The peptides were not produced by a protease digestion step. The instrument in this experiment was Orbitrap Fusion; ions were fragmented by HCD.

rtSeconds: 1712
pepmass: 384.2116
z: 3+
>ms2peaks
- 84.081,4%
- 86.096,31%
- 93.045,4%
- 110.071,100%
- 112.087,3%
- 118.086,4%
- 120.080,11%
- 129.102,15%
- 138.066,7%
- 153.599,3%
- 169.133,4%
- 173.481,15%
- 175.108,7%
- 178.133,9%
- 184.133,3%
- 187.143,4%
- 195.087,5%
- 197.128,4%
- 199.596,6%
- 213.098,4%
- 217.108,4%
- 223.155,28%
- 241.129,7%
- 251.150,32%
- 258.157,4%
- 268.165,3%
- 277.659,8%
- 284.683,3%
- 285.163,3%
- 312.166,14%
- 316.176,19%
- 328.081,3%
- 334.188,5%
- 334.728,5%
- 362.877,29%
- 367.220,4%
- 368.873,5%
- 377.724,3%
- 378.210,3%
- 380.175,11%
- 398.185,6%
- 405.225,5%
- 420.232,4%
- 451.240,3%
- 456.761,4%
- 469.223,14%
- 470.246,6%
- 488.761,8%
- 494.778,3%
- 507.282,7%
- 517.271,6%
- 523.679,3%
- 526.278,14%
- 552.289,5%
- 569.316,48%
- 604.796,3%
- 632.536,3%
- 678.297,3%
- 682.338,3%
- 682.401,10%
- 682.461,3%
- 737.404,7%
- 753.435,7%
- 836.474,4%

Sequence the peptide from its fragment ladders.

Precursor m/z 384.2116, charge 3+, neutral mass 1149.613 Da.

y series from the C-terminal end, starting value H2O + H+ (19.018):
y1 118.086: +99.068 = V
y2 175.108: +57.022 = G
y3 312.166: +137.058 = H
y5 569.316: +257.150 = tentatively E + K, or R + T, order unknown
y6 682.401: +113.085 = L/I
y7 753.435: +71.034 = A
Mass difference, last y ion to MH+: 397.19 = a gap, left open

In the b series, reading runs from the N-terminus and begins at a proton (1.007):
b2 251.150: +250.143 = tentatively H + L/I, order unknown
b3 398.185: +147.035 = M(+15.99)
b4 469.223: +71.038 = A

What the steps support is [250.143 Da]M[+15.9949]AL[257.150 Da]HGV; they leave the rest open. Mass does not tell L from I, so L stands for either.

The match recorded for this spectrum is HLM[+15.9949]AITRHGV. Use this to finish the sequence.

250.143: HL, 250.143 by calculation
257.150: TR, 257.149 by calculation
Whole peptide: calculated 1149.608 Da, measured 1149.613.

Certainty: high, 99%
Explained peaks: y1 118.086 | y2 175.108 | y3 312.166 | y5 569.316 | y5++ 285.163 | y6 682.401 | y7 753.435 | y9++ 507.282 | b2 251.150 | b3 398.185 | b3++ 199.596 | b4 469.223 | b7++ 420.232 | b8++ 488.761 | b9++ 517.271 | y4-NH3 451.240 | y5-NH3 552.289 | y8-CH4SO 836.474 | b3-CH4SO 334.188 | b3-H2O 380.175 | b4-CH4SO 405.225 | a2 223.155 | precursor-CH4SO+++ 362.877 | precursor-H2O+++ 378.210 | int(HG) 195.087 | int(TR) 258.157 | imm L/I 86.096 | imm H 110.071 | imm R-NH3 112.087